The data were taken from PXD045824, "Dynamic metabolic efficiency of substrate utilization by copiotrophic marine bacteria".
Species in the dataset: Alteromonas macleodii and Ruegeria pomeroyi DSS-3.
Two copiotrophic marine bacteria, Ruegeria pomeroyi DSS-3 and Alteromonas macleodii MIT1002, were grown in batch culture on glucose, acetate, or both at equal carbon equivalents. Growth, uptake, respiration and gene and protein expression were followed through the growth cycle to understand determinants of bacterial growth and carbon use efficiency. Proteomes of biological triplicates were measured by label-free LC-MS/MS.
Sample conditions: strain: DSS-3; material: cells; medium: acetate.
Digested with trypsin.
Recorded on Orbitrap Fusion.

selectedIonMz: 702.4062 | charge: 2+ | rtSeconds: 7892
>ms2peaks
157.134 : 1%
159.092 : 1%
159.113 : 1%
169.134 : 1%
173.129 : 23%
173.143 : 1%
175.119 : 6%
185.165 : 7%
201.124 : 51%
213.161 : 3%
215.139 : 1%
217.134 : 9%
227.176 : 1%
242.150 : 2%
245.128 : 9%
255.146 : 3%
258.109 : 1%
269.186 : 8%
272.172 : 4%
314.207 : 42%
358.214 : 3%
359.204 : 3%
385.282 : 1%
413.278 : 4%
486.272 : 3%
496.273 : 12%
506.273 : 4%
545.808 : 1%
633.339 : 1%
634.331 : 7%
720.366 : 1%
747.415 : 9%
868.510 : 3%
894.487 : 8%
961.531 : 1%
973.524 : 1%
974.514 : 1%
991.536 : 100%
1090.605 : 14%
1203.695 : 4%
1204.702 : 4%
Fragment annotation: 175.12 y1; 272.17 y2; 359.20 y3; 506.27 y4; 634.33 y5; 747.42 y6; 894.49 y7; 991.54 y8; 496.27 y8++; 1090.61 y9; 545.81 y9++; 1203.70 y10; 201.12 b2; 314.21 b3; 413.28 b4; 255.15 y2-NH3; 973.52 y8-H2O; 974.51 y8-NH3; 173.13 a2; 385.28 a4; 185.17 int IV-CO; 213.16 int IV; 217.13 int PF-CO; 227.18 int LI; 242.15 int LQ; 245.13 int PF; 358.21 int PFL; 486.27 int PFLQ; 633.34 int PFLQF; 1204.70 y10 M+1
Best candidate: SLIVPFLQFSPR, very strong, 99%
Precursor error: +0.4 ppm
Backbone bonds with an ion: 10 of 11
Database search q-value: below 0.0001
Precursor neutral mass: 1402.798 Da